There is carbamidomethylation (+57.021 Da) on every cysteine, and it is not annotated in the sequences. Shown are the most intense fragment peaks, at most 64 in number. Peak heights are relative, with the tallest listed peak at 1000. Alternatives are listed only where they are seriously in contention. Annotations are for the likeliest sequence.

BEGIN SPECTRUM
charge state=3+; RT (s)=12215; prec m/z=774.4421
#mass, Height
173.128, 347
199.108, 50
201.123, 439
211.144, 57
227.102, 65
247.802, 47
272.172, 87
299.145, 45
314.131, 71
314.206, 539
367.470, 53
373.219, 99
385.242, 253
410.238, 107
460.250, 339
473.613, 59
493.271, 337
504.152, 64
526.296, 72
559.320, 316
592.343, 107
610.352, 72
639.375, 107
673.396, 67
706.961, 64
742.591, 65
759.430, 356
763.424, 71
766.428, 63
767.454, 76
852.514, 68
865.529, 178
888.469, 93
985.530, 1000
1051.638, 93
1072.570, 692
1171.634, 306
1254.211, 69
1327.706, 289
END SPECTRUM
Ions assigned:
173.13: a2+
199.11: int(TP)
201.12: b2+
211.14: int(PL)
227.10: int(PE)
272.17: y2+
314.13: int(SPE)
314.21: b3+
373.22: y3+
385.24: b4+
410.24: int(PLAQ)
460.25: y4+
493.27: y9++
559.32: y5+
610.35: int(PLAQTV)
759.43: y7+
888.47: y8+
985.53: y9+
1072.57: y10+
1171.63: y11+
1327.71: y13+
First choice: SLLAPLAQTVGVVSPESLVSTPR
P(correct): 99%
Modified residues: none
Chemical formula: C103H177N27O33
Theoretical neutral mass: 2320.3002 Da
Mass error: +1.8 ppm
Backbone bonds with an ion: 13 of 22
Protein match: Anillin (ANLN, Q9NQW6)
Neutral mass: 2320.304 Da

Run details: The sample comes from Homo sapiens. Conditions of this sample: strain: K562; treatment: none (nuclear proteome); extract: nuclear extract, FASP digest; method: label-free, SAX fractionation; fraction: SAX pH 4. The data were collected using HCD fragmentation.